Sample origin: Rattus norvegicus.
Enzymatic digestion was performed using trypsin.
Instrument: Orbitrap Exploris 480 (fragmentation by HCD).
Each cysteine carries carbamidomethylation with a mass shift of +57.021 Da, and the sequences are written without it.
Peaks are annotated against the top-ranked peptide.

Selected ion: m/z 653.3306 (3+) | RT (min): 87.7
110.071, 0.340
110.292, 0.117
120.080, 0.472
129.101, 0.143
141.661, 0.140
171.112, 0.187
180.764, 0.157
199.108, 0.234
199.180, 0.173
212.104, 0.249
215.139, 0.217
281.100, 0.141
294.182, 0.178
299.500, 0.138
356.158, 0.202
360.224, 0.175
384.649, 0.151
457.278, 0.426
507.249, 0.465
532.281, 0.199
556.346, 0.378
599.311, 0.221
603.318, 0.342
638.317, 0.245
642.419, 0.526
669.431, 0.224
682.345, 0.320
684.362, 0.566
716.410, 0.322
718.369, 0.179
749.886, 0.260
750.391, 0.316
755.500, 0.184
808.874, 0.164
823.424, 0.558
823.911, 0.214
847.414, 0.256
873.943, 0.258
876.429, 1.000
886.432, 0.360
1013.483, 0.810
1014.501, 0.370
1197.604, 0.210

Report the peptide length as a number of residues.
18 residues long.

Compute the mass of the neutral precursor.
Neutral mass = 3 × (m/z − 1.00728) = 1956.970 Da.

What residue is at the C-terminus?
That is arginine (R).

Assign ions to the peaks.
532.281 (y5) | 603.318 (y6) | 716.410 (y7) | 876.429 (y8) | 1013.483 (y9) | 507.249 (y9++) | 1197.604 (y11) | 599.311 (y11++) | 684.362 (y13++) | 749.886 (y14++) | 823.424 (y15++) | 873.943 (y16++) | 212.104 (b2) | 171.112 (int GL) | 199.108 (int PT) | 110.071 (imm. H) | 120.080 (imm. F) | 750.391 (y14++ iso1)

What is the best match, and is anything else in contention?
1) NPTFMGLALHCIANVGSR, 99%

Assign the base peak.
The peak at m/z 876.429 is assigned to y8, which represents the last 8 residues (CIANVGSR), charge 1+.

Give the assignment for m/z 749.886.
m/z 749.886, ion y14++, the last 14 residues (MGLALHCIANVGSR), charge 2+.